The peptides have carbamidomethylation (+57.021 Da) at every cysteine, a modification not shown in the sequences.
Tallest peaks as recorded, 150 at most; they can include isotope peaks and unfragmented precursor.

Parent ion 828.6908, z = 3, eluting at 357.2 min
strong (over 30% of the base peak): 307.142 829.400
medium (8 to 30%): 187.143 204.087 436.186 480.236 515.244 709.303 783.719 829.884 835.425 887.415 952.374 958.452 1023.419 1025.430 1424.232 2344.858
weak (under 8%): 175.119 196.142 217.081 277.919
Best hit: FNDRPWAAATDSEANECIECK [strong]
PTMs: only the fixed ones; Elemental formula: C103H154N30O38S2; Mass error: +1.0 ppm; Explained intensity: 40%; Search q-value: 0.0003; Observed mass: 2483.051 Da
Annotated peaks:
ion	m/z
internal-TD	217.081
y2	307.142
y3	436.186
b9(2+)	515.244
y5	709.303
b7	887.415
y7	952.374
b8	958.452
y8	1023.419

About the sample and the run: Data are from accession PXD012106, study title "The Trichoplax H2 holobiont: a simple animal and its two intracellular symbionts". Origin (species): Trichoplax sp. H2. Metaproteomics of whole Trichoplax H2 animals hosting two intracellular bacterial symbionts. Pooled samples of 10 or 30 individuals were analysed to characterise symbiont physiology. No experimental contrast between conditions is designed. Experimental condition: material: whole animals. The protease here was trypsin. Spectra were recorded on Q Exactive using HCD fragmentation.